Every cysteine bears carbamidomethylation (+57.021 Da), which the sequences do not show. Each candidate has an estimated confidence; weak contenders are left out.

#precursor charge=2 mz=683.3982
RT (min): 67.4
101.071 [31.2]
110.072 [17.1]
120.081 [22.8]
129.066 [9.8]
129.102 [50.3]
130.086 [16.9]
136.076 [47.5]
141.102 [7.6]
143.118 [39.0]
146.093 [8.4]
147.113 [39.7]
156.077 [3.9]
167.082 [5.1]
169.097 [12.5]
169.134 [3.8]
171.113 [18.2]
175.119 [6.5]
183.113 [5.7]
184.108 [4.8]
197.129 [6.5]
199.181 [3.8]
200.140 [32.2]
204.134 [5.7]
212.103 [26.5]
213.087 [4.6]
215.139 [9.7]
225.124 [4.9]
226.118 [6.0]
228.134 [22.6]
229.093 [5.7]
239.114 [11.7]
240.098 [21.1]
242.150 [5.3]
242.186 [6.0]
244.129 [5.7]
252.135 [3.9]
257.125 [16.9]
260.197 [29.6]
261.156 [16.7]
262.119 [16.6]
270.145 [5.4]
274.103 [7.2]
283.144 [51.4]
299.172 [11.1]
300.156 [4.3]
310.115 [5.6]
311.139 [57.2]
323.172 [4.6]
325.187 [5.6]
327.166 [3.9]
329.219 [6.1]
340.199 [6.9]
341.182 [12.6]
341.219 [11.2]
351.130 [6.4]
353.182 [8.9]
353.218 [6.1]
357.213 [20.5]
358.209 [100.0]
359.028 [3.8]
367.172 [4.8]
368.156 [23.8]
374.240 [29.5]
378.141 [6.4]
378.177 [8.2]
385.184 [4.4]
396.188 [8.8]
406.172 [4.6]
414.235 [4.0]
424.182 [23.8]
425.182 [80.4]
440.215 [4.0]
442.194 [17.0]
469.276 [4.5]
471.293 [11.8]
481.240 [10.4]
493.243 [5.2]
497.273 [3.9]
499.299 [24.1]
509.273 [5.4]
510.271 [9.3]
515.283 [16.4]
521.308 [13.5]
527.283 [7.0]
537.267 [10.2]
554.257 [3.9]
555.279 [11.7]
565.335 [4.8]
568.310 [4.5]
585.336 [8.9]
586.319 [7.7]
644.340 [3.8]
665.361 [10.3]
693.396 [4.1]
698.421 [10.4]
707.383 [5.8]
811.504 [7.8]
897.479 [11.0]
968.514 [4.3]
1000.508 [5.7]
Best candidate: AVQQQLLNIPNK
Est. probability: 99%
Alternative assignments: none
Mods: none; Monoisotopic mass: 1364.7776 Da; Matched intensity: 30%; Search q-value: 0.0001; Order taken from the database: A1-V2
Peak assignments: y1 = 147.113 | y2 = 261.156 | y3 = 358.209 | y4 = 471.293 | y5 = 585.336 | y6 = 698.421 | y7 = 811.504 | b2 = 171.113 | b3 = 299.172 | y1-H2O = 129.102 | y1-NH3 = 130.086 | y2-NH3 = 244.129 | y3-H2O = 340.199 | y3-NH3 = 341.182 | y5-NH3 = 568.310 | a2 = 143.118 | internal NIP = 325.187 | internal LLN = 341.219 | internal QQQ = 385.184 | internal QLLN = 469.276 | imm Q = 101.071

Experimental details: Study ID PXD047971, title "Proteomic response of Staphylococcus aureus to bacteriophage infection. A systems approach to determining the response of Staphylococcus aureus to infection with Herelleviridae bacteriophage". Taxonomy: Staphylococcus aureus. The proteins underwent trypsin digestion. Note that the instrument was Q Exactive HF.